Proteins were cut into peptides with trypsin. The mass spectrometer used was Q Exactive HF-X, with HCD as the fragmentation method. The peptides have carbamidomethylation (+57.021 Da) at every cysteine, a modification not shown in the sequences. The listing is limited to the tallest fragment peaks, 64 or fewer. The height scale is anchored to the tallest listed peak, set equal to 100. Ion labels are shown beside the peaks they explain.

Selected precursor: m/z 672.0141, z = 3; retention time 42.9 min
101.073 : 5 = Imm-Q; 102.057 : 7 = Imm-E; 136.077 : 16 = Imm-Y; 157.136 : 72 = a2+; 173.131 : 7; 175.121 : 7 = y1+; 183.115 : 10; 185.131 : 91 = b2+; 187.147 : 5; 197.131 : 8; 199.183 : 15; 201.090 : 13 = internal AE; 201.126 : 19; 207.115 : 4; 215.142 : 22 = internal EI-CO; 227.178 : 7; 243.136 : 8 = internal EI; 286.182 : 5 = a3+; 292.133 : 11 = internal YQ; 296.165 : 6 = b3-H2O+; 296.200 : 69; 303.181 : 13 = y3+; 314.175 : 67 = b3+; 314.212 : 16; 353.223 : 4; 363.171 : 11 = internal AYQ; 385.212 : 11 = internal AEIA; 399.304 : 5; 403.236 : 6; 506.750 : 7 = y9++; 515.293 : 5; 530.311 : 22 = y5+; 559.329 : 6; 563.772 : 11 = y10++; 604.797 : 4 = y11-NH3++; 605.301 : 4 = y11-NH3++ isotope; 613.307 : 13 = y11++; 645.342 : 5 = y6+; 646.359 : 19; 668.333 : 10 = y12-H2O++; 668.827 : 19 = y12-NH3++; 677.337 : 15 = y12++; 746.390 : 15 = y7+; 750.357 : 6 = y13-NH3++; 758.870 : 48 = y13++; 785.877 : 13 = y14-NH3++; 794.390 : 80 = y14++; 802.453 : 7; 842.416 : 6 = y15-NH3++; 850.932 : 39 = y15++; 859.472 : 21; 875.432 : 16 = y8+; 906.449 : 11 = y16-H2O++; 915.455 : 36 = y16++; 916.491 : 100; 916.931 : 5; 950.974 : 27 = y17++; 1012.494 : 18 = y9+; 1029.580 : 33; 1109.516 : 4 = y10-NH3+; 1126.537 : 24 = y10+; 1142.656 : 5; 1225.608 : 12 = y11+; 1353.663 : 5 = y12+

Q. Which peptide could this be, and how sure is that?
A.
#1 LAEIAYQVNHETDNIGAR: very high
Another precursor seems to contribute: VTIIGGGVSGVNAAK, 2+, precursor 671.90. Ions: 201.13: b2+, 314.21: b3+, 403.24: y4+, 559.33: y6+, 646.36: y7+, 802.45: y9+, 859.47: y10+, 916.49: y11+, 1029.58: y12+